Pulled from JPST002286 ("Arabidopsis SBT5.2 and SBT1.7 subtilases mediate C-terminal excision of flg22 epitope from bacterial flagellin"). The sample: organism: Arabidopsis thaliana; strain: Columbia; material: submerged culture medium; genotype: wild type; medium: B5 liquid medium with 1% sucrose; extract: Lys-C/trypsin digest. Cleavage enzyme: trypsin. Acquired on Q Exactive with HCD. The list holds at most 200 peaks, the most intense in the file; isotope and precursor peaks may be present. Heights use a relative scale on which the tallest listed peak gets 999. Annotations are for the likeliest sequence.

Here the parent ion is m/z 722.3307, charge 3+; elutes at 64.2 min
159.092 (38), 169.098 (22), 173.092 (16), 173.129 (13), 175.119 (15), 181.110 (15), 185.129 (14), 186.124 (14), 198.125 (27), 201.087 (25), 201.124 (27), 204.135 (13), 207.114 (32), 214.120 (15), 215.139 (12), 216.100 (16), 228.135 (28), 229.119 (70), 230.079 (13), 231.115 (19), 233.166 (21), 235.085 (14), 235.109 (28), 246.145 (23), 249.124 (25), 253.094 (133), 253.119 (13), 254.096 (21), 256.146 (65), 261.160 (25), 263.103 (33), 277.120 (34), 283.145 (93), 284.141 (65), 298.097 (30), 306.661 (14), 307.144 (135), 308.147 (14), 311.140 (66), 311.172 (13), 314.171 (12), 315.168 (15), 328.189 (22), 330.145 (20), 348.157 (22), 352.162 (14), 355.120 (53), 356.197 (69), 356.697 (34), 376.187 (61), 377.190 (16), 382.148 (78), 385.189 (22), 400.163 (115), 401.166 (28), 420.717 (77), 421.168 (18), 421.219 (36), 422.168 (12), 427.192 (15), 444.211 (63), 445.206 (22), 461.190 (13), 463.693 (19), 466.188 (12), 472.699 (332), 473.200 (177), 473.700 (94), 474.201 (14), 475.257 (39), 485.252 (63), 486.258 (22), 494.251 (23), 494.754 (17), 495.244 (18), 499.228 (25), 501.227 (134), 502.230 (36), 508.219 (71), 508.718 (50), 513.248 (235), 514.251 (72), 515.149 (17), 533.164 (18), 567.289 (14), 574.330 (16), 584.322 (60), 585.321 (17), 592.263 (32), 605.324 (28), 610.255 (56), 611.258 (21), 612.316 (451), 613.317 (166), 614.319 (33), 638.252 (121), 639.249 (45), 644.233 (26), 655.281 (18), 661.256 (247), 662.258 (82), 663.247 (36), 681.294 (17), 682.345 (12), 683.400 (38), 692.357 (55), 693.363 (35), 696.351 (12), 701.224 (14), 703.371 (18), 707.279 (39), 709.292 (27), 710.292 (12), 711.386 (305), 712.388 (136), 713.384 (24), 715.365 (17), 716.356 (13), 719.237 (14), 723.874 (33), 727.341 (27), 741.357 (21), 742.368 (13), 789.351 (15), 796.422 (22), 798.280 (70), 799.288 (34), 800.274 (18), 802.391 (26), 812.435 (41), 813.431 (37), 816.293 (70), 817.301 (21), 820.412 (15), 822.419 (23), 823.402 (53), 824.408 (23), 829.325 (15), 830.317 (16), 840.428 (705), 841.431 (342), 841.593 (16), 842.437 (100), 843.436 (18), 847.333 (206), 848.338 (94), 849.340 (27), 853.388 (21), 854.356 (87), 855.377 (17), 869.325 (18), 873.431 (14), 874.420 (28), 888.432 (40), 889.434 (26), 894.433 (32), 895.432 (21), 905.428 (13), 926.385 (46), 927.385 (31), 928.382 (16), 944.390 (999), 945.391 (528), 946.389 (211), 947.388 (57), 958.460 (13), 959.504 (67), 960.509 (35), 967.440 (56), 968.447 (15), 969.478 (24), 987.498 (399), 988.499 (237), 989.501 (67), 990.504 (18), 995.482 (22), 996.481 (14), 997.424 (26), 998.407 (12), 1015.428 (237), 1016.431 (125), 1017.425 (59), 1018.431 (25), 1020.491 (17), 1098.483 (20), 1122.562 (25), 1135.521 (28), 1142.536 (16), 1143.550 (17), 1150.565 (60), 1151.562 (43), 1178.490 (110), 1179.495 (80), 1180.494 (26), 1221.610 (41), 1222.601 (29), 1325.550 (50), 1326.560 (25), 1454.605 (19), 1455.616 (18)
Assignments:
W immonium	159.092
int(AP)	169.098
int(VE-CO)	201.124
int(YA-CO)	207.114
int(VE)	229.119
int(FI-CO)	233.166
b2-H2O	235.085
int(YA)	235.109
int(EF-CO)	249.124
b2	253.094
b2 isotope	254.096
int(PW-CO)	256.146
int(FI)	261.160
int(DF)	263.103
int(EF)	277.120
int(FY-CO)	283.145
int(PW)	284.141
int(HC[+57.0215])	298.097
b5++	306.661
y2	307.144
y2 isotope	308.147
int(FY)	311.140
int(VVE)	328.189
int(C[+57.0215]GH)	355.120
b6++	356.197
b6++ isotope	356.697
b3-H2O	382.148
b3	400.163
b3 isotope	401.166
b7++	420.717
b7++ isotope	421.219
y7++	472.699
y7++ isotope	473.200
y7++ 2nd isotope	473.700
y7++ 3rd isotope	474.201
int(DFIV)	475.257
b8-H2O++	485.252
b8++	494.251
b8++ isotope	494.754
y4	501.227
y4 isotope	502.230
y8++	508.219
y8++ isotope	508.718
b4	513.248
b4 isotope	514.251
int(C[+57.0215]GHC[+57.0215])	515.149
a5	584.322
a5 isotope	585.321
b5	612.316
b5 isotope	613.317
b5 2nd isotope	614.319
int(PWC[+57.0215]GH)	638.252
y5-NH3	644.233
y5	661.256
y5 isotope	662.258
b6	711.386
b6 isotope	712.388
int(PWC[+57.0215]GHC[+57.0215])	798.280
int(PWC[+57.0215]GHC[+57.0215]) isotope	799.288
a7	812.435
a7 isotope	813.431
b7-H2O	822.419
y6-NH3	830.317
b7	840.428
b7 isotope	841.431
b7 2nd isotope	842.437
b7 3rd isotope	843.436
y6	847.333
y6 isotope	848.338
y6 2nd isotope	849.340
y14-H2O++	874.420
y7	944.390
y7 isotope	945.391
y7 2nd isotope	946.389
y7 3rd isotope	947.388
a8	959.504
a8 isotope	960.509
b8-H2O	969.478
b8	987.498
b8 isotope	988.499
b8 2nd isotope	989.501
b8 3rd isotope	990.504
y8-NH3	998.407
y8	1015.428
y8 isotope	1016.431
a9	1122.562
b9	1150.565
b9 isotope	1151.562
y9	1178.490
y9 isotope	1179.495
y9 2nd isotope	1180.494
b10	1221.610
y10	1325.550
y10 isotope	1326.560
y11	1454.605
y11 isotope	1455.616
Hits:
#1 HDFIVVEFYAPWC[+57.0215]GHC[+57.0215]K [0.99]
Elemental formula: C101H137N25O25S2; Precursor error: +2.0 ppm; Bond coverage: 13 of 16; Neutral mass: 2163.970 Da; Order not shown by the fragments: H1-D2, G14-H15, C16-K17
Likely co-fragmented peptide: EAFMLFDTDGDGK (2+, m/z 723.31): b2 201.087, y2 204.135, b3 348.157, y4 376.187, y6 592.263, y8 854.356, y9 967.440, y10 1098.483